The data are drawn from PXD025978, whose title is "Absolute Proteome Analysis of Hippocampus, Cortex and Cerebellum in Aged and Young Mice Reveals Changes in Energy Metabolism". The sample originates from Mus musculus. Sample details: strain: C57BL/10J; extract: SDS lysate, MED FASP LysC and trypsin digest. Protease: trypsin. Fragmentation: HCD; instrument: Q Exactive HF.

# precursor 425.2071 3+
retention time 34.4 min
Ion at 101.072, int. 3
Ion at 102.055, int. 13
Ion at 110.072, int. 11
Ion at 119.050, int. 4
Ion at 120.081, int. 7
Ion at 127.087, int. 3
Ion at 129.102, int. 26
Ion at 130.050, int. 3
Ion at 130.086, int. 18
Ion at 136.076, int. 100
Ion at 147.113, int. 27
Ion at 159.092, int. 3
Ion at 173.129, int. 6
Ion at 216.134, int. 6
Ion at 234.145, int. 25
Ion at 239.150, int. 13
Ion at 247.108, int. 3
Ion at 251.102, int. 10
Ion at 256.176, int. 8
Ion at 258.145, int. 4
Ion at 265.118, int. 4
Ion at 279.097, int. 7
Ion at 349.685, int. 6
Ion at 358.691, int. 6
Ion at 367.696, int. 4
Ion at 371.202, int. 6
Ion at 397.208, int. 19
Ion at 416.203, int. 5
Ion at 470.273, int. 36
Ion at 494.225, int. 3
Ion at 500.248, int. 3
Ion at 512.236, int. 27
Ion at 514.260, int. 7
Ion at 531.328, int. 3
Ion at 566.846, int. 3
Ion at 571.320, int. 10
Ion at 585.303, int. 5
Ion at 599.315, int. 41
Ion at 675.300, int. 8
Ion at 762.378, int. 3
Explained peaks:
147.11,y1
234.15,y2
397.21,y3
512.24,y4
675.30,y5
256.18,b2
470.27,b4
599.32,b5
762.38,b6
129.10,y1-H2O
130.09,y1-NH3
216.13,y2-H2O
494.23,y4-H2O
239.15,b2-NH3
120.08,b2-NH3^2
571.32,a5
251.10,internal-YS
279.10,internal-YD
371.20,internal-RVD
500.25,internal-RVDE
102.06,imm. E
136.08,imm. Y
Peptide: VRVDEYDYSK
Posterior probability: 0.99
Formula: C56H84N14O20; Precursor error: +0.7 ppm; Cleavages seen: 7 of 9; Source protein: Succinate dehydrogenase [ubiquinone] flavoprotein subunit, mitochondrial (Sdha, Q8K2B3); Observed mass: 1272.599 Da; Stretches of unproven order: V1-R2, V3-D4